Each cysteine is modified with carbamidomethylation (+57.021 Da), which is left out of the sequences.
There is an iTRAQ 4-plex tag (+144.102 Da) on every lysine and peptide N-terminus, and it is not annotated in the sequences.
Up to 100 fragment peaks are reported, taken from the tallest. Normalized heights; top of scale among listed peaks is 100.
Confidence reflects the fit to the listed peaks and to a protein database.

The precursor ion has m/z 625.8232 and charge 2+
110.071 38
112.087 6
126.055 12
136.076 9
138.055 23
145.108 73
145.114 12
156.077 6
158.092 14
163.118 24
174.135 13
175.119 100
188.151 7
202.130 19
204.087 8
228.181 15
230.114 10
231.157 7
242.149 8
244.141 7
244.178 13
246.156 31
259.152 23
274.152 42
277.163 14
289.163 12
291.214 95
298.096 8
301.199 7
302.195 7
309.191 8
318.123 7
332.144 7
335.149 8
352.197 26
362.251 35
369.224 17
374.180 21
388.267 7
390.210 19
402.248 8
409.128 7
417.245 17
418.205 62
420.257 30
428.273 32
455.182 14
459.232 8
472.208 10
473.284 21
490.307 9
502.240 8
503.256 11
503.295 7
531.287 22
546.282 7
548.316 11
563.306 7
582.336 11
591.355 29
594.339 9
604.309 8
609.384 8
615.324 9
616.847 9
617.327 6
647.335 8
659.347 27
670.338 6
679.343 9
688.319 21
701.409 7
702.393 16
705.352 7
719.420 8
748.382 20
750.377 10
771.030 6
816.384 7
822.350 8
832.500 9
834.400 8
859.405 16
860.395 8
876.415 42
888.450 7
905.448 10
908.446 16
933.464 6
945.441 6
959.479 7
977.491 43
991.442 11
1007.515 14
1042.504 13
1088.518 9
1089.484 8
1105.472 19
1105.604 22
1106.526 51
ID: ETQTTEIER (confidence 99%)
Modifications: only the fixed ones
Share of listed intensity explained: 27%
Cleavages seen: 6 of 8
Protein: Sodium/hydrogen exchanger 9B1 (Slc9b1, Q8C0X2)
Protein's organism: Mus musculus
Order not shown by the fragments: T2-Q3, I7-E8
What each peak is: {"175.119": "y1", "417.245": "y3", "546.282": "y4", "647.335": "y5", "748.382": "y6", "977.491": "y8", "274.152": "b1", "503.256": "b3", "604.309": "b4", "705.352": "b5", "834.400": "b6", "158.092": "y1-NH3", "859.405": "y7-NH3", "959.479": "y8-H2O", "688.319": "b5-NH3", "816.384": "b6-H2O", "246.156": "a1", "332.144": "internal-TTE", "112.087": "immonium R-NH3", "145.108": "intact tag"}

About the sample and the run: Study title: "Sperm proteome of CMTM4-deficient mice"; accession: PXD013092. Biological source: Mus musculus. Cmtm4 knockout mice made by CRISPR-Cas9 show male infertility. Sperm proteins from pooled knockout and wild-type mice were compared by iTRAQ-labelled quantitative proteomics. Peptides were produced with trypsin as the protease. Acquisition instrument: Q Exactive.